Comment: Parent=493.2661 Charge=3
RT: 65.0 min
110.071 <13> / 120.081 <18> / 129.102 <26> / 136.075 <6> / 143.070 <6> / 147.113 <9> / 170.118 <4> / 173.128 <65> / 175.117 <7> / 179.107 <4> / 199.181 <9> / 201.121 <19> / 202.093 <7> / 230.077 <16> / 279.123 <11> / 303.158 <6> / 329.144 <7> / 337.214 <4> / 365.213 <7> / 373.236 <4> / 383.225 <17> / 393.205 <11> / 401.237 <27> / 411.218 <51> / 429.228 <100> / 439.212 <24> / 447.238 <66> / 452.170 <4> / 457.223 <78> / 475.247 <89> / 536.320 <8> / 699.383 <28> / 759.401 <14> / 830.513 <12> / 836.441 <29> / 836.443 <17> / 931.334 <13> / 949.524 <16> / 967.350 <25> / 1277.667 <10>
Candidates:
  SINDVLHYFITR (prob. 99%)
PTMs: none; Chemical formula: C68H104N18O19; Calculated monoisotopic mass: 1476.7725 Da; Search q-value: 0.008; Measured neutral mass: 1476.776 Da; Stretches of unproven order: S1-I2, N3-V5, F9-T11
Fragment ions:
  175.117 y1+
  536.320 y4+
  699.383 y5+
  836.441 y6+
  949.524 y7+
  1277.667 y10+
  201.121 b2+
  173.128 a2+
  329.144 int. NDV
  110.071 imm H
  120.081 imm F
  136.075 imm Y

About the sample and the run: Digestion enzyme: trypsin.